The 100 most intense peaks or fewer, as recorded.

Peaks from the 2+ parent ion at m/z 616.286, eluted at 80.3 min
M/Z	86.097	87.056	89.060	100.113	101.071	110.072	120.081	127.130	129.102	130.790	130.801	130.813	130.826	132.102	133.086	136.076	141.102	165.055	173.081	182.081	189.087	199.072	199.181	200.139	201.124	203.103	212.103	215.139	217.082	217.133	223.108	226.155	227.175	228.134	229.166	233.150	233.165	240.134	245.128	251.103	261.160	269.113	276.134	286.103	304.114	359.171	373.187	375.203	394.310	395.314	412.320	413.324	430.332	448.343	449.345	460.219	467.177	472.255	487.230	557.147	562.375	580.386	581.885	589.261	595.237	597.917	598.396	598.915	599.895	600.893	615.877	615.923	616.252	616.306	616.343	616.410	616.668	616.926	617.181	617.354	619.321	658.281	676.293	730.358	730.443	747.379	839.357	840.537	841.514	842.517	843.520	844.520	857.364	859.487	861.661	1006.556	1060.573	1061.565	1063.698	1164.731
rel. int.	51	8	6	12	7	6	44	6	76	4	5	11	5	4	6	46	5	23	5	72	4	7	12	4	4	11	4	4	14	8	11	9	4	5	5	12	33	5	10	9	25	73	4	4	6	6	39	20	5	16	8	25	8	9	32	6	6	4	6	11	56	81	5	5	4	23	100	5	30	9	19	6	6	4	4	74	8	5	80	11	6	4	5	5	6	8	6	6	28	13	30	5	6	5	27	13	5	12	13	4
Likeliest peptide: FLNPFQSESY 99%
Chemical formula: C58H78N12O18
Theoretical neutral mass: 1230.5557 Da
Matched intensity: 31%
Identified fragments: 86.10 (imm L/I); 87.06 (imm N); 101.07 (imm Q); 120.08 (imm F); 136.08 (imm Y); 182.08 (y_1); 233.17 (a_2); 251.10 (y_2-H2O); 261.16 (b_2); 269.11 (y_2); 286.10 (SES-H2O internal); 304.11 (SES internal); 359.17 (NPF internal); 373.19 (PFQ internal); 375.20 (b_3); 460.22 (PFQS internal); 467.18 (y_4-H2O); 472.26 (b_4); 487.23 (NPFQ internal); 589.26 (PFQSE internal); 595.24 (y_5-H2O); 619.32 (b_5); 676.29 (PFQSES internal); 730.36 (b_6-NH3); 747.38 (b_6); 839.36 (y_7-H2O); 857.36 (y_7)

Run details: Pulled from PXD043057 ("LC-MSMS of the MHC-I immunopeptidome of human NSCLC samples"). organism=Homo sapiens. Which protease was used? None; the peptides were measured undigested. The instrument used was orbitrap.